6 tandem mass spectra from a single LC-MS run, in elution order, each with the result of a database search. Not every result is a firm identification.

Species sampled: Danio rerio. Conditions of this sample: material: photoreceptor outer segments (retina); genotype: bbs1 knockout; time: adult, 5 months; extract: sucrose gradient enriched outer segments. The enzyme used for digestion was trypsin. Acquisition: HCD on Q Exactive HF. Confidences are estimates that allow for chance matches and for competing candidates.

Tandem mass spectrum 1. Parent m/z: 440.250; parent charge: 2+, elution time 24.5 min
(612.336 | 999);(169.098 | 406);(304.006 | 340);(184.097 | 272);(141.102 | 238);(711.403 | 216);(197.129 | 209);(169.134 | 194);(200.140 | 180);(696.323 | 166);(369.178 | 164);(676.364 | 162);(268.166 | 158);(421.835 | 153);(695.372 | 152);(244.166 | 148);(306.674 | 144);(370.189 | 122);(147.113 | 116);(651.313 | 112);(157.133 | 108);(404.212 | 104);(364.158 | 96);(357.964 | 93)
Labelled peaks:
mz,ion
147.113,y1+ +K
244.166,y2+ +P
612.336,y6+
306.674,y6++
711.403,y7+ +V
169.098,b2+ +AP
268.166,b3+ +V
141.102,a2+
169.134,internal PV-CO
197.129,internal PV
369.178,internal PAEA
Peptide: APVPAEAPK
Certainty: leaning, 70%
Competing matches: nothing close
Neutral mass: 878.485 Da

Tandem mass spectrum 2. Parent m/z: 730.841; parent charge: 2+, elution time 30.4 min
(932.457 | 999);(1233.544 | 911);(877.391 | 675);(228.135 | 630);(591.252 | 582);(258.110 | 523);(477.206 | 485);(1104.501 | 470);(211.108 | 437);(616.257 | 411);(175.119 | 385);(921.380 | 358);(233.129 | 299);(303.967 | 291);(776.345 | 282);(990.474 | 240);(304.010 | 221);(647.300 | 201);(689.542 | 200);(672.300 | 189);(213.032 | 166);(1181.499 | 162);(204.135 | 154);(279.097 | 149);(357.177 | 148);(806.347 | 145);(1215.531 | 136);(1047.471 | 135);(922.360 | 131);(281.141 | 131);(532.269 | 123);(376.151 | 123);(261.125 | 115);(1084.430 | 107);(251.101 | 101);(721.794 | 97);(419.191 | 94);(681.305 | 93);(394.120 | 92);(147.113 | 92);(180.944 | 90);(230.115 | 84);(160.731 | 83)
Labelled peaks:
mz,ion
147.113,y1+ +K
932.457,y8+
1047.471,y9+ +D
1104.501,y10+ +G
1233.544,y11+ +E
681.305,y12++ +Q
228.135,b2+ +VQ
357.177,b3+ +E
1215.531,y11-H2O+
672.300,y12-H2O++
211.108,b2-NH3+
Peptide: VQEGDPEELDTTK
Certainty: confident, 98%
Competing matches: nothing close
Formula: C60H97N15O27
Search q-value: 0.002
Protein match: Retbindin precursor (rtbdn, A0A8M1N650)
Organism: Danio rerio
Neutral mass: 1459.667 Da
Order not shown by the fragments: P6-T12

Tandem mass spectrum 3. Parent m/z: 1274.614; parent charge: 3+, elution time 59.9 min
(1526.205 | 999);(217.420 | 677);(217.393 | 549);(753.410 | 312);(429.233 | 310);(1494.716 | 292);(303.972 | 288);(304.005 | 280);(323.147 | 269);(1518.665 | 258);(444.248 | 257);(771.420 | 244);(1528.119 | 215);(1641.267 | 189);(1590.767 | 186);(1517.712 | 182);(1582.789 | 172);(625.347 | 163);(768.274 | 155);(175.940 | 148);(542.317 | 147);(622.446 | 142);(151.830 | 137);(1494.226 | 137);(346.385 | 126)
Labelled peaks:
mz,ion
444.248,y4+
1526.205,y29++
429.233,b4+
542.317,b5+ +L
771.420,b7+ +TQ
753.410,b7-H2O+
Peptide: ITVDLTQPSSNQTNSSNSTQGGSM(+15.99)PRPVTQTFPAEK
Certainty: tentative, 60%
Competing matches: nothing close
Neutral mass: 3820.820 Da

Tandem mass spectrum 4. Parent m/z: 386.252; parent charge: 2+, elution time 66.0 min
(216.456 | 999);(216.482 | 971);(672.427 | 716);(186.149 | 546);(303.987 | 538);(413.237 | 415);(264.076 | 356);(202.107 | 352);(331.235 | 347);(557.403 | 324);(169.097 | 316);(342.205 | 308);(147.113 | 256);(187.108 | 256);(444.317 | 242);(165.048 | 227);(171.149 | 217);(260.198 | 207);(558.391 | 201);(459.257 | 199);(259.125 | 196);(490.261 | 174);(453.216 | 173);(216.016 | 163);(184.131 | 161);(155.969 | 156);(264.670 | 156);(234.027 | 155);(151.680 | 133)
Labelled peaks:
mz,ion
147.113,y1+ +K
260.198,y2+ +I
331.235,y3+ +A
444.317,y4+ +L
557.403,y5+ +L
672.427,y6+ +D
187.108,a2+
342.205,internal DLL
413.237,internal DLLA
Peptide: VDLLAIK
Certainty: fairly confident, 95%
Competing matches: nothing close
Formula: C36H66N8O10
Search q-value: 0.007
Protein match: Wiskott-Aldrich syndrome protein family member (zgc:109889, A0A8M1P3G3)
Organism: Danio rerio
Neutral mass: 770.489 Da
Order not shown by the fragments: none

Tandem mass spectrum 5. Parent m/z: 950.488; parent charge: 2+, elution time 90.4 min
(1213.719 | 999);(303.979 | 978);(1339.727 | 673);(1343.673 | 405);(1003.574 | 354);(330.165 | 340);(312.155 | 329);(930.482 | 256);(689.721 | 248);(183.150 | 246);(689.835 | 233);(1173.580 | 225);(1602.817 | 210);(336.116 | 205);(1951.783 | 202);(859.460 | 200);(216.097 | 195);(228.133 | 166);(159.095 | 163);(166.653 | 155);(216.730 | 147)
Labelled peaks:
mz,ion
859.460,y9+
930.482,y10+ +A
1173.580,y12+ +NE
1343.673,y14+ +GL
330.165,b3+ +DTI
312.155,b3-H2O+
Peptide: DTIVQGLNEAGGDLDALAK
Certainty: fairly confident, 90%
Competing matches: nothing close
Formula: C80H134N22O31
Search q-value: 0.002
Protein match: eIF5-mimic protein 1 (bzw2, Q1LUC1)
Organism: Danio rerio
Neutral mass: 1898.961 Da
Order not shown by the fragments: D1-I3, V4-Q5, G6-L7, N8-E9, G11-K19

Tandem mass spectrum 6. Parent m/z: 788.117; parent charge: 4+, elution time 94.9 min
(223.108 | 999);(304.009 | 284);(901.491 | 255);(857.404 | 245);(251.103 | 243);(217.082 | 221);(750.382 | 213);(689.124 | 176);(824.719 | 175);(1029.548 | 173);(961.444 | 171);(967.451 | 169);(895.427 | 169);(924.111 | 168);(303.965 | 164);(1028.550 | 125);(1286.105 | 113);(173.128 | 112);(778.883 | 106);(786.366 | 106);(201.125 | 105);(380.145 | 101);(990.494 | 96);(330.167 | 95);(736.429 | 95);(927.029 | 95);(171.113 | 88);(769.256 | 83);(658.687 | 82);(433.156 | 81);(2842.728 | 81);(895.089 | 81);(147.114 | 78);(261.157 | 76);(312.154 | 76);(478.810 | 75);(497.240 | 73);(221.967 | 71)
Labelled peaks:
mz,ion
147.114,y1+ +K
261.157,y2+ +N
750.382,y12++
990.494,y16++
857.404,y21+++
895.089,y22+++ +L
924.111,y23+++ +S
251.103,b2+ +SY
380.145,b3+ +E
223.108,a2+
312.154,internal ESL-H2O
330.167,internal ESL
895.427,y22+++ iso1
Peptide: SYESLVDFDNHLDDLRNDWTNPEINK
Certainty: fairly confident, 90%
Competing matches: nothing close
Formula: C137H201N37O49
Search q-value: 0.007
Protein match: Cox4 neighbor (emc8, Q7ZUY2)
Organism: Danio rerio
Neutral mass: 3148.439 Da
Order not shown by the fragments: S1-Y2, V6-N10, H11-D14, L15-I24